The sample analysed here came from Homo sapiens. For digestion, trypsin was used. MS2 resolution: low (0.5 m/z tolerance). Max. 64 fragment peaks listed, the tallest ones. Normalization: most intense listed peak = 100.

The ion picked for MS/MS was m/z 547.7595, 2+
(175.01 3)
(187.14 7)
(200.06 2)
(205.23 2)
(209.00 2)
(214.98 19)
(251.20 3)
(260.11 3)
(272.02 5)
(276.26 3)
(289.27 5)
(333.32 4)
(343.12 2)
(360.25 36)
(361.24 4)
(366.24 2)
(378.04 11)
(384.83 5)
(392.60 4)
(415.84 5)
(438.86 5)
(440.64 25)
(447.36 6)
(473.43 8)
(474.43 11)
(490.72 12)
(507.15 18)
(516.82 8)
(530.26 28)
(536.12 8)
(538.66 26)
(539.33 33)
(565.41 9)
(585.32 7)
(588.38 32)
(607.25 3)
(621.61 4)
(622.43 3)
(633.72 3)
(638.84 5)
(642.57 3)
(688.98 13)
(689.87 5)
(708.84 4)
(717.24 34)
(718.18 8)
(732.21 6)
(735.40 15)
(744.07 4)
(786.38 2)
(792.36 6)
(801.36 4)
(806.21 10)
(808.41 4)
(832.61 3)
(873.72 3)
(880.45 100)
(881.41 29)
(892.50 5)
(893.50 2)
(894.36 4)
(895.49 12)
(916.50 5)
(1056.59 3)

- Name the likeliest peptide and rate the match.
  1. YIETDP(ox)ANR - fairly high, 90%

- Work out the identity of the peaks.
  {"y1": 175.01, "y2": 289.27, "y3-NH3": 343.12, "y3": 360.25, "y3 13C": 361.24, "a3": 378.04, "y4": 473.43, "b4": 507.15, "p-H2O²⁺": 538.66, "y5": 588.38, "b6-H2O": 717.24, "b6-H2O 13C": 718.18, "b6": 735.40, "y7-NH3": 801.36, "b7": 806.21}

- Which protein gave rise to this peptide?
  Gelsolin (GSN, P06396), residues 730 to 738; the same sequence is also encoded elsewhere (other genes: 1).

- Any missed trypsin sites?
  None were missed.